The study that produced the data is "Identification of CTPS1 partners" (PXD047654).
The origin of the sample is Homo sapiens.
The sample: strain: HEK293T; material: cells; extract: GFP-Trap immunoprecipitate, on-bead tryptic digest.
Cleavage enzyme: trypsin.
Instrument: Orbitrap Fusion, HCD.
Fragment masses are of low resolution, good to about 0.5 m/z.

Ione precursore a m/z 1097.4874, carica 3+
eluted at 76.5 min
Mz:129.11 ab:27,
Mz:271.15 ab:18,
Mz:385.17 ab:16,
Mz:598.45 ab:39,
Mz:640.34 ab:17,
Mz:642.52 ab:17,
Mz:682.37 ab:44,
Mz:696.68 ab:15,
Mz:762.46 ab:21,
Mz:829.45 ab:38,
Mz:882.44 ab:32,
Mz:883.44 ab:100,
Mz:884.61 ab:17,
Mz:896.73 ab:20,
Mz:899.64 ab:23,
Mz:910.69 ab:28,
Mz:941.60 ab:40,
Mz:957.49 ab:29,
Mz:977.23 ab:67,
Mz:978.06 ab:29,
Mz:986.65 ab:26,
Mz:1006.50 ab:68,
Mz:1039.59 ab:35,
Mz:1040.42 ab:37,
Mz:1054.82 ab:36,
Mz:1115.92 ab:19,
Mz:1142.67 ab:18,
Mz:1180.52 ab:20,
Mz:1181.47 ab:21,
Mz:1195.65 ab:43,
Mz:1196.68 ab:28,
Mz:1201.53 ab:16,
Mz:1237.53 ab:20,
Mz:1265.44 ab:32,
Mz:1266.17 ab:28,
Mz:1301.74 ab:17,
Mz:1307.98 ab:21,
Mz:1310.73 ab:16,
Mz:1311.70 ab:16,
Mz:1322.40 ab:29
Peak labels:
762.46: y6
899.64: y7 +H
1195.65: y10 +PAQ
598.45: y10^2
1310.73: y11 +D
682.37: y17^3
1115.92: y19^2 +EG
1180.52: y20^2 +E
1237.53: y21^2 +L
1322.40: y23^2 +LG
129.11: y1-H2O
1039.59: b19-H2O^2
1265.44: b23^2 or y22^2
1311.70: y11+i
Assignment: VTGNEM(+15.99)LGLEEGDLEDDFDPAQHDQLMQK [90%]
PTMs: oxidation on M6 | Precursor error: +0.4 ppm | Bond coverage: 9 of 28 | Taxon: Homo sapiens | Order taken from the database: V1-M6, L7-G8, E11-G12, D13-F18, P20-Q22, D24-K29